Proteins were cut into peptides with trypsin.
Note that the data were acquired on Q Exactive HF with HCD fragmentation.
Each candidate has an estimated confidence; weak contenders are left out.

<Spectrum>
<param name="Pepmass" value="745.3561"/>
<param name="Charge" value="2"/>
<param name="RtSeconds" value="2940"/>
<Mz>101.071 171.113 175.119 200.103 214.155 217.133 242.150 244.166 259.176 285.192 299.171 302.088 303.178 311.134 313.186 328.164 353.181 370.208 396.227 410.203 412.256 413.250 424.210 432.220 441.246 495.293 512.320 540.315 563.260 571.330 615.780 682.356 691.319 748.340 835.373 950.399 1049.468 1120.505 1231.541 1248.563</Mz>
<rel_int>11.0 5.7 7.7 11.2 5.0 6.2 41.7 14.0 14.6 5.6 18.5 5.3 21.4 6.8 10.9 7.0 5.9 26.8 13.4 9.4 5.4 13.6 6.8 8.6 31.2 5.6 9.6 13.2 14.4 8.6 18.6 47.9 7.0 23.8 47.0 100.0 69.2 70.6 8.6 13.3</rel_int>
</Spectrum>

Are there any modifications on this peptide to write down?
None.

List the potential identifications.
* AGIQAVDSGQMEGAR | 99%

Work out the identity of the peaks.
175.119 -> y1, 303.178 -> y3, 432.220 -> y4, 563.260 -> y5, 691.319 -> y6, 748.340 -> y7, 835.373 -> y8, 950.399 -> y9, 1049.468 -> y10, 1120.505 -> y11, 1248.563 -> y12, 242.150 -> b3, 370.208 -> b4, 441.246 -> b5, 540.315 -> b6, 1231.541 -> y12-NH3, 615.780 -> y12-H2O^2+, 353.181 -> b4-NH3, 101.071 -> a2, 214.155 -> a3, 413.250 -> a5, 512.320 -> a6, 171.113 -> internal GI, 200.103 -> internal QA, 299.171 -> internal GIQ, 313.186 -> internal IQA, 412.256 -> internal IQAV

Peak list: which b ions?
b3, b4, b5 and b6.

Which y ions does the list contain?
y1, y3, y4, y5, y6, y7, y8, y9, y10, y11 and y12.

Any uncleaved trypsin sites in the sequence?
None.

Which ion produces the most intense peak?
The peak at m/z 950.399 comes from y9, that is, the last 9 residues (DSGQMEGAR), charge 1+.